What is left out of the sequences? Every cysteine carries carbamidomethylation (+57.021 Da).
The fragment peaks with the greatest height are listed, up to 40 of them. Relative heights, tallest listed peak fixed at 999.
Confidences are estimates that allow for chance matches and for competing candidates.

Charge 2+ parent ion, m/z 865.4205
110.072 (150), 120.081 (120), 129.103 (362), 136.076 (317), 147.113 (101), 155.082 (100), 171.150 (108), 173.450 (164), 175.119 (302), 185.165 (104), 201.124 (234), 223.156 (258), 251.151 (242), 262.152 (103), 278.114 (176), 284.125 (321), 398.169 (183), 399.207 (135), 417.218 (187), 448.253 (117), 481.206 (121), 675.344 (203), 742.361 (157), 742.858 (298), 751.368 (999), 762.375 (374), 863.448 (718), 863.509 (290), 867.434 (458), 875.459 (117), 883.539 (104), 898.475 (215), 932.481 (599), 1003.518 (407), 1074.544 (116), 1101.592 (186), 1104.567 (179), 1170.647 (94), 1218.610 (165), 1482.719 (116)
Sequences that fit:
1) DLPGENTAGLSGQEVSR (99%)
Theoretical neutral mass: 1728.8279 Da
Measured neutral mass: 1728.826 Da
Marked peaks:
* 175.119 = y1
* 262.152 = y2
* 675.344 = y6
* 762.375 = y7
* 875.459 = y8
* 932.481 = y9
* 1003.518 = y10
* 1104.567 = y11
* 1218.610 = y12
* 751.368 = y15^2
* 742.361 = y15-H2O^2
* 742.858 = y15-NH3^2
* 201.124 = a2
* 155.082 = int PG
* 284.125 = int PGE
* 398.169 = int PGEN

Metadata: Proteins were digested with trypsin. These are HCD spectra acquired on Orbitrap Fusion Lumos.